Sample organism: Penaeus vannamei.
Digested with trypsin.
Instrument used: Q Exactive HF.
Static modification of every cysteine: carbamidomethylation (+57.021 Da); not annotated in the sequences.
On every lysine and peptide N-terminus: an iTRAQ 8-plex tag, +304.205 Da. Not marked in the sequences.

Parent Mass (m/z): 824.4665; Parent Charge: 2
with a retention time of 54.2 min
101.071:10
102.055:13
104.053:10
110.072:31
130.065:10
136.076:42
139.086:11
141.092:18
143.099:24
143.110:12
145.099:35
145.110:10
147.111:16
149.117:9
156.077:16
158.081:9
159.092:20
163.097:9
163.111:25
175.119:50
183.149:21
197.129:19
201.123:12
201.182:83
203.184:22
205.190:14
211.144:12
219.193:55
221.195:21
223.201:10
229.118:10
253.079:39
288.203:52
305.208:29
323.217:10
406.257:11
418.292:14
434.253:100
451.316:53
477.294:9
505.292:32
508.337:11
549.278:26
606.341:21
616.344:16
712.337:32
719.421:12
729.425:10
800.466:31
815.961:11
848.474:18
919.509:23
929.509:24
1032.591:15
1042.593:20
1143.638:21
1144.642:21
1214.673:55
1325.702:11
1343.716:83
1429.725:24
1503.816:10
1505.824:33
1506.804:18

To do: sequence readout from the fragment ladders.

The precursor at m/z 824.4665 with charge 2+ has a neutral mass of 1646.918 Da.

Here is the y series, read from the C-terminus and starting from water plus a proton (19.018):
y1 175.119: +156.101 = R
y2 288.203: +113.084 = L/I
y? 616.344: +328.141 = an unresolved gap
y? 729.425: +113.081 = L/I
y? 800.466: +71.041 = A
y? 929.509: +129.043 = E
y? 1042.593: +113.084 = L/I
y? 1143.638: +101.045 = T
y? 1214.673: +71.035 = A
Gap from the last y ion to MH+: 433.25 = E with the terminal +304.21

The b ladder begins at 1.007 (a proton) and is read from the N-terminus:
b1 434.253: +433.246 = E with the terminal +304.21
b2 505.292: +71.039 = A
b3 606.341: +101.049 = T
b4 719.421: +113.080 = L/I
b5 848.474: +129.053 = E
b6 919.509: +71.035 = A
b7 1032.591: +113.082 = L/I

Result: EATLEAL{328.141}LR, incomplete where a mass is shown. Mass does not tell L from I, so L stands for either.

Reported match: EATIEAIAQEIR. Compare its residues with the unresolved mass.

328.141: AQE, 328.138 by calculation
Total: 1646.915 Da calculated, 1646.918 Da from the precursor.

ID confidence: very high
Fragment annotation: imm Q (101.071), imm E (102.055), y1 (175.119), y2 (288.203), a1 (406.257), b1 (434.253), a2 (477.294), b2 (505.292), b3 (606.341), y5 (616.344), b4 (719.421), y6 (729.425), y7 (800.466), precursor-NH3²⁺ (815.961), b5 (848.474), b6 (919.509), y8 (929.509), b7 (1032.591), y9 (1042.593), y10 (1143.638), y10 M+1 (1144.642), y11 (1214.673), b10-NH3 (1343.716)